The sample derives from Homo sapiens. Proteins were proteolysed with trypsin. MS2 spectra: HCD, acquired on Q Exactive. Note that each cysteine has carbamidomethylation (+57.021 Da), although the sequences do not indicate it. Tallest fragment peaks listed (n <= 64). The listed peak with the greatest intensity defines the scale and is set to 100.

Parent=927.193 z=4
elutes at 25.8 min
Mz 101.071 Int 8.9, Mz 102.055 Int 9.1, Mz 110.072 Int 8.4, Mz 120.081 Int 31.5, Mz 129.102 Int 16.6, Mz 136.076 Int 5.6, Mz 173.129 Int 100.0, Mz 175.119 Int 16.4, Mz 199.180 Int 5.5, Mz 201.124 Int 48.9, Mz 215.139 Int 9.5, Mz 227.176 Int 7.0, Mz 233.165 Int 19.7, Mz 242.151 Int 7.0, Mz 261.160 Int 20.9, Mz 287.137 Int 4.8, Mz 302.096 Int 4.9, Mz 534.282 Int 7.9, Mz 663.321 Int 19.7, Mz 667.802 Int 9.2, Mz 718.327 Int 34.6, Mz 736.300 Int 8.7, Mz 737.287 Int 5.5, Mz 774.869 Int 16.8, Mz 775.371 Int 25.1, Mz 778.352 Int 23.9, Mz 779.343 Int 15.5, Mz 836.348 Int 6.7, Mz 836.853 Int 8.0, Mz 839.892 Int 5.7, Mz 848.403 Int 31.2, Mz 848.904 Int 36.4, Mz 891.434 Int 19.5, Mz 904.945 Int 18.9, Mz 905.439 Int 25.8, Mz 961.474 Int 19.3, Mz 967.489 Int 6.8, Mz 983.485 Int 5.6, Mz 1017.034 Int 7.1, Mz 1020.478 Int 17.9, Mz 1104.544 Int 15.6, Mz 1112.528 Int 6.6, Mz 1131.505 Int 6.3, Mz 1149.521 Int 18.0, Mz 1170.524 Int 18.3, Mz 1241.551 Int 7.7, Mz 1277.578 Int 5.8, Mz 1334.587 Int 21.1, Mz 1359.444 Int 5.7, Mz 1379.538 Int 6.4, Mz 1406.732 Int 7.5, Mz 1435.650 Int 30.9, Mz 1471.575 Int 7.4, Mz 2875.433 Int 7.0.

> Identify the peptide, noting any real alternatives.
TVIQIHMCEEEEGDLLLFLTGQEEIDEACKR
Assignment confidence: very strong, 99%
Runners-up: -

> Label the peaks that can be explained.
immonium Q 101.071
immonium E 102.055
immonium H 110.072
immonium F 120.081
a2 173.129
y1 175.119
internal LL-CO 199.180
b2 201.124
internal LT 215.139
internal LL 227.176
internal LF-CO 233.165
internal IQ 242.151
internal LF 261.160
internal TGQ 287.137
internal EGD 302.096
y4 534.282
y5 663.321
y11^2+ 667.802
y12^2+ 718.327
y13^2+ 774.869
y13^2+ isotope 775.371
y6 778.352
b14^2+ 836.348
b14^2+ isotope 836.853
y14-NH3^2+ 839.892
y14^2+ 848.403
y14^2+ isotope 848.904
y7 891.434
y15^2+ 904.945
y15^2+ isotope 905.439
b8 983.485
y8 1020.478
b9 1112.528
y9 1149.521
b10 1241.551
y10 1277.578
y11 1334.587
y12 1435.650

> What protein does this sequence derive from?
ATP-dependent RNA helicase DHX15 (DHX15, O43143), residues 338 to 368.

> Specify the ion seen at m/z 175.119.
For m/z 175.119, the assignment is y1: the last residue (R), charge 1+.

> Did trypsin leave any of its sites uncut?
Missed after K30; count 1.